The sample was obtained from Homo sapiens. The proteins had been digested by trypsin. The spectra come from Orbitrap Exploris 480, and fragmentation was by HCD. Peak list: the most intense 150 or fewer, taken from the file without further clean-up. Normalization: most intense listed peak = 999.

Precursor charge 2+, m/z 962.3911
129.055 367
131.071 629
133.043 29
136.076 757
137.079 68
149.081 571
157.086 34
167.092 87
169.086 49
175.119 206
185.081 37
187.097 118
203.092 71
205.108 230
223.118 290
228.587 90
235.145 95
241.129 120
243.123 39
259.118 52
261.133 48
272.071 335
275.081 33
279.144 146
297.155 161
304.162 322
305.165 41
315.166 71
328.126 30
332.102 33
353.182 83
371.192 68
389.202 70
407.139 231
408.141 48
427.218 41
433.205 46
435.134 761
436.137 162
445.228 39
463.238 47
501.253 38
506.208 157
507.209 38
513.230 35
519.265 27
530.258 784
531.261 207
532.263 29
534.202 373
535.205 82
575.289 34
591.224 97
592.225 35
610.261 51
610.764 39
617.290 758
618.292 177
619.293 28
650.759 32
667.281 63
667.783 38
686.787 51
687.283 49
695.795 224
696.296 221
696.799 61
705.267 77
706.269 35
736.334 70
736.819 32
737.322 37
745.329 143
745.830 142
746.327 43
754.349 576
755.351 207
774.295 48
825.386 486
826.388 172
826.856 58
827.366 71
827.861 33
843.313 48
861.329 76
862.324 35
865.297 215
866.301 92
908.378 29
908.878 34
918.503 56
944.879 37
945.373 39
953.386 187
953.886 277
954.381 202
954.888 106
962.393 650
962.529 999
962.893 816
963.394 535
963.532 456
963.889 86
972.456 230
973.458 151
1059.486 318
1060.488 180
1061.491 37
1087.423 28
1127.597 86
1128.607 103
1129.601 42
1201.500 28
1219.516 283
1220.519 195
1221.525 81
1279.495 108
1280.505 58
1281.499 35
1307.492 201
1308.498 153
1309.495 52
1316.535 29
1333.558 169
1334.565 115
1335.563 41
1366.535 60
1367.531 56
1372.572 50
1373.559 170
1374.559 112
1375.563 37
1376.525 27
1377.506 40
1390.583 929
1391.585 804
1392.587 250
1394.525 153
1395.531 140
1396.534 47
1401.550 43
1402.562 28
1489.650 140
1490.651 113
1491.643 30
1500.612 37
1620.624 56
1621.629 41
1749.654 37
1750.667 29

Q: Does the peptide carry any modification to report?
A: Yes - carbamidomethylation on C1, ammonia loss on Q2 and carbamidomethylation on C7.

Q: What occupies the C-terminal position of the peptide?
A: R (arginine).

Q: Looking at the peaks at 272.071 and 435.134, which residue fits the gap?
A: Gap of 163.063 observed, consistent with residue mass 163.063 for tyrosine (Y).

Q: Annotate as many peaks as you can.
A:
133.043,a_1
136.076,imm. Y
137.079,imm. Y+i
175.119,y_1
272.071,b_2
275.081,NC(+57.02) internal
304.162,y_2
305.165,y_2+i
332.102,GNC(+57.02) internal
407.139,a_3
408.141,a_3+i
433.205,y_3
435.134,b_3
436.137,b_3+i
506.208,a_4
507.209,a_4+i
513.230,y_4-NH3
530.258,y_4
531.261,y_4+i
532.263,y_4+2i
534.202,b_4
535.205,b_4+i
591.224,b_5
592.225,b_5+i
610.261,y_10(2+)
610.764,y_10(2+)+i
617.290,y_5
618.292,y_5+i
619.293,y_5+2i
667.281,y_11(2+)
667.783,y_11(2+)+i
686.787,y_12-H2O(2+)
687.283,y_12-H2O(2+)+i
695.795,y_12(2+)
696.296,y_12(2+)+i
696.799,y_12(2+)+2i
705.267,b_6
706.269,b_6+i
736.334,y_6-H2O
736.819,y_13-NH3(2+)
737.322,y_6-NH3
745.329,y_13(2+)
745.830,y_13(2+)+i
746.327,y_13(2+)+2i
754.349,y_6
755.351,y_6+i
825.386,y_7
826.388,y_7+i
826.856,y_14(2+)
865.297,b_7
866.301,b_7+i
953.386,parent-H2O(2+)
953.886,parent-NH3(2+)
954.381,parent-NH3(2+)+i
954.888,parent-NH3(2+)+2i
962.393,parent(2+)
962.893,parent(2+)+i
963.394,parent(2+)+2i
963.889,parent(2+)+3i
972.456,y_8
973.458,y_8+i
1059.486,y_9
1060.488,y_9+i
1061.491,y_9+2i
1201.500,y_10-H2O
1219.516,y_10
1220.519,y_10+i
1221.525,y_10+2i
1279.495,a_11
1280.505,a_11+i
1281.499,a_11+2i
1307.492,b_11
1308.498,b_11+i
1309.495,b_11+2i
1316.535,y_11-NH3
1333.558,y_11
1334.565,y_11+i
1335.563,y_11+2i
1366.535,a_12
1367.531,a_12+i
1372.572,y_12-H2O
1373.559,y_12-NH3
1374.559,y_12-NH3+i
1375.563,y_12-NH3+2i
1376.525,b_12-H2O
1377.506,b_12-NH3
1390.583,y_12
1391.585,y_12+i
1392.587,y_12+2i
1394.525,b_12
1395.531,b_12+i
1396.534,b_12+2i
1489.650,y_13
1490.651,y_13+i
1491.643,y_13+2i
1620.624,b_14
1621.629,b_14+i
1749.654,b_15
1750.667,b_15+i

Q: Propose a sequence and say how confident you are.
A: C(+57.02)Q(-17.03)YVGNC(+57.02)SFAHSPEER [90%]

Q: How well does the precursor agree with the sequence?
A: The theoretical m/z is 962.3911, which gives an error of 0.0 ppm.

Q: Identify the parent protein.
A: Zinc finger CCCH domain-containing protein 7A (ZC3H7A, Q8IWR0), residues 784 to 799 (not unique: other genes encoding it, 1).

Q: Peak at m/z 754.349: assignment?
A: Assignment for m/z 754.349: y_6, i.e. the last 6 residues (HSPEER), charge 1+.